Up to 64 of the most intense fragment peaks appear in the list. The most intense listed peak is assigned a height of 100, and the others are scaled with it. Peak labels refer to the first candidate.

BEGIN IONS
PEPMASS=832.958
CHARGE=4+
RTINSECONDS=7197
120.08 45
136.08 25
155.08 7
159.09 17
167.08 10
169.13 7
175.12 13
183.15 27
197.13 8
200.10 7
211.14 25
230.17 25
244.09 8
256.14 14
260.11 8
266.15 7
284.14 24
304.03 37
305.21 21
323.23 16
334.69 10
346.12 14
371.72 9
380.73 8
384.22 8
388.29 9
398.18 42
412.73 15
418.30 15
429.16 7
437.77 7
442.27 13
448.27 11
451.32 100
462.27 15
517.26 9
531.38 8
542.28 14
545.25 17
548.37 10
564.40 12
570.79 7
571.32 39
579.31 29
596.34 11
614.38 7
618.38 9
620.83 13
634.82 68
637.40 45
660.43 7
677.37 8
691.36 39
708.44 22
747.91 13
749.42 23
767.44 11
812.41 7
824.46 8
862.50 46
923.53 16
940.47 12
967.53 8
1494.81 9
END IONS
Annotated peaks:
mz,ion
451.32,y1 +K[TMTpro]
637.40,y2 +W
708.44,y3 +A
967.53,y5 +MQ
442.27,b1 +[TMTpro]-H
571.32,b2 +E
334.69,b3 2+ +P
767.44,b4 +V
384.22,b4 2+
824.46,b5 +G
412.73,b5 2+
923.53,b6 +V
462.27,b6 2+
542.28,b7 2+ +C[Carbamidomethyl]
570.79,b8 2+ +G
634.82,b9 2+ +Q
691.36,b10 2+ +I
1494.81,b11 +I
747.91,b11 2+
169.13,internal PV-CO
183.15,internal IP-CO
197.13,internal PV
200.10,internal QA
211.14,internal IP
256.14,internal PW-CO
260.11,internal VC[Carbamidomethyl]
284.14,internal PW
346.12,internal C[Carbamidomethyl]GQ
398.18,internal PWN
545.25,internal PWNF
120.08,imm(F)
159.09,imm(W)
305.21,tag ion
Putative peptide: [TMTpro]-HEPVGVC[Carbamidomethyl]GQIIPWNFPLLMQAWK[TMTpro] [confident]
Monoisotopic mass: 3327.7910 Da | Explained intensity: 63% | Backbone bonds with an ion: 15 of 22 | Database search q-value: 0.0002 | Precursor neutral mass: 3327.803 Da | Order not shown by the fragments: P12-L18, M19-Q20

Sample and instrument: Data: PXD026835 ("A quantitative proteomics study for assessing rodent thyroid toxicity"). The specimen is from Rattus norvegicus. Recorded for this sample: strain: Wistar (RjHan:WI), male; material: liver; fraction: 1. The peptides result from digestion with trypsin. The instrument in this experiment was Q Exactive HF; ions were fragmented by HCD.